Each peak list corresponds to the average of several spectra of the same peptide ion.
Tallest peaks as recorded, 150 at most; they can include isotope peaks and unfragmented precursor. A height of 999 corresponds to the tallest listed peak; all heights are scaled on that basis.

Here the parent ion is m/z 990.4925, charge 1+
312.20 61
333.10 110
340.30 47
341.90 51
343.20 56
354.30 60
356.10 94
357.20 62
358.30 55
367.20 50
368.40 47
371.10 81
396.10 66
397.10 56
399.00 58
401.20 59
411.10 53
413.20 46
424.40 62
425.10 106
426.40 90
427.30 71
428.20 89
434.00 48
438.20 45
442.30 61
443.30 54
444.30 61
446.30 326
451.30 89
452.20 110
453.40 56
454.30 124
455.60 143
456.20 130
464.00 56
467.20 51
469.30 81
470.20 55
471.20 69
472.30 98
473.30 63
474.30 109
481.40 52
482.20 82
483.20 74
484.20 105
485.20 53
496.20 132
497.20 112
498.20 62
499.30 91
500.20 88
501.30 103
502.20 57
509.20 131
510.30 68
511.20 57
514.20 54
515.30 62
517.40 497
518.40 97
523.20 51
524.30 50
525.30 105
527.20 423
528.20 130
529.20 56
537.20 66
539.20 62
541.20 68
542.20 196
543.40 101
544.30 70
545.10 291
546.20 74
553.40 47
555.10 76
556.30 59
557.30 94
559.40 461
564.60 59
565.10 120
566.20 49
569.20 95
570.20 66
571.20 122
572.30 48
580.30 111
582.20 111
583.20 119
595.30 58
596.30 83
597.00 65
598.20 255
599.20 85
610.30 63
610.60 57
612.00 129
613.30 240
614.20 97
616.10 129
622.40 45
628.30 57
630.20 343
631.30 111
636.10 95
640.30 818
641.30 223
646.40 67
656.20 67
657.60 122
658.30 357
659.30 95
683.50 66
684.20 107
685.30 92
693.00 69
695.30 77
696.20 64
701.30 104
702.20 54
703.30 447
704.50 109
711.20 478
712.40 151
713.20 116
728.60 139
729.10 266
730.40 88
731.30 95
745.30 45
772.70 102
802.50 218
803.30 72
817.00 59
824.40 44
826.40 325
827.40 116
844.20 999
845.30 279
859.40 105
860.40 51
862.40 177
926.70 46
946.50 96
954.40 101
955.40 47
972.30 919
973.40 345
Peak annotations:
  333.10 y3
  446.30 y4 or a5
  456.20 b5-H2O
  474.30 b5
  517.40 y5 or a6
  527.20 b6-H2O
  528.20 b6-H2O isotope
  545.10 b6
  546.20 b6 isotope
  630.20 a7
  640.30 b7-H2O
  641.30 b7-H2O isotope
  658.30 b7
  659.30 b7 isotope
  701.30 a8
  703.30 y7
  711.20 b8-H2O
  826.40 b9-H2O
  827.40 b9-H2O isotope
  844.20 b9
  845.30 b9 isotope
  859.40 y9
  860.40 y9 isotope
  972.30 precursor-H2O
Best hit: MGVGEAIADK
Probability: 0.99
Molecular formula: C41H71N11O15S; Calculated mass: 989.4852 Da; Source protein: Large ribosomal subunit protein uL5 (rplE, P62399); Residues whose order the peaks leave open: G2-V3, G4-E5, A8-D9

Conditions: This sample is of Escherichia coli origin. Note that fragmentation was by CID. MS2 resolution: low (0.5 m/z tolerance).